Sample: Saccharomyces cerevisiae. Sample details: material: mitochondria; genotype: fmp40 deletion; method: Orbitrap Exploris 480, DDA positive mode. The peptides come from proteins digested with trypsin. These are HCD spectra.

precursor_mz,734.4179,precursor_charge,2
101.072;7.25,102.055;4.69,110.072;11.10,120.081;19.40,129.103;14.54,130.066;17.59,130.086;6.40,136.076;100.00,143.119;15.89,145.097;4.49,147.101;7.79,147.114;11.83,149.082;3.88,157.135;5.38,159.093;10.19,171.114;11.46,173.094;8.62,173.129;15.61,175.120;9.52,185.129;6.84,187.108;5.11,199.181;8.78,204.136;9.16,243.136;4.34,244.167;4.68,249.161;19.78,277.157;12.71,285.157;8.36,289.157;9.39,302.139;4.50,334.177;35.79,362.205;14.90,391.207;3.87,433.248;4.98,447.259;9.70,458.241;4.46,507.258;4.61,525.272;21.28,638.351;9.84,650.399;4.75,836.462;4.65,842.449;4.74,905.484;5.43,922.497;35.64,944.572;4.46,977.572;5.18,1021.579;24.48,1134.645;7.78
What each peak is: y1 at 147.114, y2 at 204.136, y4 at 362.205, y5 at 525.272, y6 at 638.351, y8++ at 433.248, y9 at 922.497, y10 at 1021.579, y11 at 1134.645, b2 at 171.114, b3 at 334.177, b4 at 447.259, y1-H2O at 129.103, y1-NH3 at 130.086, y2-NH3 at 187.108, y5-H2O at 507.258, y9-NH3 at 905.484, a2 at 143.119, IY-CO internal at 249.161, IY internal at 277.157, GNL internal at 285.157, imm(Y) at 136.076
Putative IDs: {"GIYLVGNLLYGTGK": "99%"}
Molecular formula: C69H110N16O19; Theoretical neutral mass: 1466.8133 Da; Precursor error: +5.4 ppm; Intensity explained: 67%; Bond coverage: 10 of 13; Protein match: Protein SOV1, mitochondrial (SOV1, Q04748); Taxon: Saccharomyces cerevisiae; Measured neutral mass: 1466.821 Da; Residues the ladder does not order: G1-I2, N7-L8, G11-T12